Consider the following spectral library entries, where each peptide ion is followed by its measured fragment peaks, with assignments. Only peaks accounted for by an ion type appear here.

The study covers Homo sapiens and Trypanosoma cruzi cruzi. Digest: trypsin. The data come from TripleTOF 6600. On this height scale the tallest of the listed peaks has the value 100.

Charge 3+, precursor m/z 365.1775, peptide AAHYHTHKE
102.055 23 E immonium
110.071 52 H immonium
115.086 47 a2
130.050 7 y1-18
143.082 23 b2
148.060 21 y1
181.107 11 int. AH-28
209.104 26 int. AH
239.114 13 int. HT
266.161 15 int. HK
273.135 16 int. HY-28
276.156 27 y2
280.141 19 b3
301.130 27 int. HY
372.170 13 int. AHY
413.213 26 y3
467.718 2 y7-17(2+)
504.266 9 int. HTHK
514.261 24 y4
539.236 8 int. HYHT
552.268 6 a5
580.262 12 b5
633.311 7 y5-18
651.322 24 y5
681.309 4 b6
790.372 2 a7
796.375 21 y6-18
800.352 3 b7-18
814.385 51 y6
818.366 4 b7
933.434 60 y7-18
946.466 23 b8
951.444 75 y7
1004.469 12 y8-18
1022.480 49 y8
1093.522 100 p
ID confidence: confident

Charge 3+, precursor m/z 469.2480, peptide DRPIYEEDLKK
102.054 18 E immonium
129.101 28 y1-18
130.088 7 y1-17
136.075 86 Y immonium
147.113 7 y1
249.161 14 int. IY-28
255.110 6 b2-17
265.119 2 int. YE-28
272.139 9 b2
275.208 11 y2
277.155 4 int. IY
293.115 6 int. YE
369.187 7 b3
374.120 4 int. EED
388.292 9 y3
454.275 16 a4
482.273 100 b4
503.315 24 y4
614.354 4 y5-18
617.338 6 a5
632.363 32 y5
645.337 44 b5
743.395 21 y6-18
761.403 48 y6
774.380 26 b6
924.473 12 y7
1018.449 11 b8
1131.537 4 b9
1405.734 50 p
ID confidence: confident

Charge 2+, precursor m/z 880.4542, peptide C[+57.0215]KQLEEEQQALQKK
129.103 3 y1-18
271.125 2 b2-18
272.112 2 b2-17
275.209 2 y2
289.135 4 b2
386.237 1 y3-17
399.182 1 b3-18
403.263 2 y3
417.190 5 b3
513.258 1 b4-17
516.353 3 y4
530.271 1 b4
587.388 2 y5
642.302 1 b5-17
659.330 2 b5
843.494 2 y7
871.442 2 p-18(2+)
917.399 2 b7
972.544 2 y8
1045.473 2 b8
1101.586 6 y9
1173.519 2 b9
1212.636 1 y10-18
1230.635 9 y10
1244.565 2 b10
1339.646 3 b11-18
1340.616 1 b11-17
1343.720 8 y11
1357.651 4 b11
1454.777 3 y12-17
1468.701 1 b12-17
1471.771 7 y12
1485.713 2 b12
1759.903 100 p
ID confidence: confident

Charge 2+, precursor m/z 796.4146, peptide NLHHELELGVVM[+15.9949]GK
110.070 7 H immonium
129.102 3 y1-18
147.112 3 y1
204.135 4 y2
287.173 5 y3-64
347.182 5 b3-18
351.173 7 y3
365.194 12 b3
386.241 2 y4-64
450.235 9 y4
502.254 5 b4
606.333 5 y6
631.299 6 b5
719.414 4 y7
744.377 5 b6
845.433 2 a7
873.422 5 b7
961.522 3 y9
986.496 6 b8
1043.535 5 b9
1090.582 11 y10
1142.590 18 b10
1163.639 10 y11-64
1227.643 19 y11
1241.656 8 b11
1364.706 11 y12
1388.682 3 b12
1591.831 100 p
ID confidence: confident

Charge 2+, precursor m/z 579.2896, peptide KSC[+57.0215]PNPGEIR
175.122 2 y1
288.204 6 y2
359.141 3 b3-17
376.162 5 b3
471.729 3 y8(2+)
570.276 7 p-18(2+)
571.315 21 y5
668.339 2 y6-17
782.415 29 y7
853.345 2 b8-17
870.376 5 b8
942.462 13 y8
983.469 3 b9
1029.486 21 y9
1157.573 100 p
ID confidence: confident